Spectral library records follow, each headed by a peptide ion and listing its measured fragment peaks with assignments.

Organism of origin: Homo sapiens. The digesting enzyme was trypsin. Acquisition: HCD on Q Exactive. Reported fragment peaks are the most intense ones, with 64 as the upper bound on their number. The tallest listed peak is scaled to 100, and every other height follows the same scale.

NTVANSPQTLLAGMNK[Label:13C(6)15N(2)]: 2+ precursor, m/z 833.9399
[
101.072;6 = immonium Q
120.069;6
129.066;8 = int AG
136.076;9
137.117;10 = y1-H2O
143.082;12
157.098;10 = int SP-CO
171.077;10
171.114;7 = int VA
172.072;6
173.129;8 = int TV-CO
181.140;7
185.093;7 = int SP
186.088;7 = int AN
188.103;37 = a2
198.088;44 = b2-H2O
201.124;12 = int TV
202.083;10 = int NS
216.098;94 = b2
226.120;12 = int PQ
242.150;7 = int LAG
269.168;25 = y2
271.141;10
273.120;10 = int ANS
278.193;7
285.157;9 = int VAN
287.172;13 = a3
297.156;62 = b3-H2O
309.156;6
315.167;60 = b3
368.194;8 = b4-H2O
372.188;7 = int VANS
386.206;23 = b4
400.213;7 = y3
457.233;39 = y4
527.275;6
528.270;49 = y5
540.807;14 = y10++
570.256;13 = b6-NH3
587.280;14 = b6
640.359;6
641.355;45 = y6
642.350;9
698.800;11
702.376;6
739.887;20
754.445;14 = y7
808.430;7
825.438;8 = precursor-NH3++
828.454;8
855.490;19 = y8
856.479;10
893.521;8
983.529;6
1079.594;9
1080.597;100 = y10
1167.632;39 = y11
1264.630;12
1281.676;41 = y12
1294.669;9
1335.679;8 = y13-NH3
1352.714;65 = y13
1381.689;9 = b14-NH3
1451.761;9
]
Confidence: firm

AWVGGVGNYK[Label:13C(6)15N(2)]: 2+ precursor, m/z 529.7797
[
104.053;5
110.071;4
113.480;4
120.081;16
128.541;3
130.065;12
132.081;27
136.076;8 = immonium Y
137.117;7 = y1-H2O
143.080;4
147.113;6
155.127;9 = y1
157.359;4
159.092;11 = immonium W
169.098;4
170.060;5
171.149;16
187.087;68
199.072;6
199.145;18
199.181;9
203.122;5
210.087;7
230.129;54 = a2
258.124;100 = b2
258.162;7
262.970;4
285.191;5
312.229;6
318.192;12 = y2
368.157;5
432.233;5 = y3
437.268;5
437.768;7
489.255;18 = y4
544.296;8
548.244;5
588.325;8 = y5
633.318;18
645.342;13 = y6
658.379;6
702.367;79 = y7
746.402;7
758.423;5
784.413;5 = y8-NH3
801.312;6
801.437;69 = y8
859.487;10
]
Confidence: firm

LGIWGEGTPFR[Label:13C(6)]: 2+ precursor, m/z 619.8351
[
101.071;16
110.072;9
120.081;100 = immonium F
129.103;9
130.065;7
132.081;6
134.993;5
136.076;15
137.104;6
137.117;9
141.103;19
143.118;8 = a2
155.128;13
156.077;6
159.092;56 = immonium W
169.098;13
171.113;11 = b2
173.129;24
181.139;16 = y1
183.149;23
187.087;6
195.051;10
197.129;6
199.181;8
201.124;15
211.144;16
215.140;6
217.097;10
227.176;19
233.164;8
235.106;14
237.124;56
257.124;5
261.159;13
263.102;12
265.118;13
268.211;5
272.175;5 = int IW-CO
284.196;8 = b3
300.169;5 = int IW
374.244;11
394.196;5
408.235;9 = y3-NH3
414.214;5 = int GIWG
415.283;6
425.261;26 = y3
442.281;5 = a4
469.725;12 = y8-NH3++
470.277;9 = b4
559.288;7
583.330;27 = y5
640.441;6
712.371;16 = y6
751.381;6 = y7-H2O
769.394;93 = y7
777.396;8
828.516;8
905.456;9
916.445;9
949.582;6
955.475;69 = y8
975.596;13
1029.530;6
1125.587;14 = y10
]
Confidence: firm

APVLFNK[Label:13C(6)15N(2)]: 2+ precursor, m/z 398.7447
[
108.118;3
114.067;4
120.081;42 = immonium F
131.118;40
136.076;7
137.104;13
137.117;46 = y1-H2O
141.102;60 = a2
155.127;23 = y1
157.134;10
158.092;6
169.097;53 = b2
169.134;81 = int PV-CO
175.119;20
185.165;11 = int VL-CO
197.129;43 = int PV
197.146;3
208.097;7
213.160;14 = int VL
225.123;12
229.131;12
233.165;7 = int LF-CO
234.134;18
242.149;16
246.157;10
247.107;4
251.160;6 = y2-H2O
252.144;15 = y2-NH3
255.303;3
257.920;3
261.160;12 = int LF
262.119;7 = int FN
268.166;12 = b3
269.170;55 = y2
269.198;4
283.144;9
292.131;3
310.212;21 = int PVL
311.139;6
333.672;13
355.214;3
362.723;3
363.226;100 = y6++
363.271;4
375.205;5 = int LFN
376.198;8
381.203;7
393.226;17
415.236;3
416.240;51 = y3
442.962;3
457.283;5 = int PVLF
496.824;3
512.295;3 = y4-NH3
529.324;99 = y4
539.264;7
556.288;99
611.383;3
627.385;4
628.391;73 = y5
667.321;26
684.346;31
725.445;20 = y6
756.041;3
]
Confidence: firm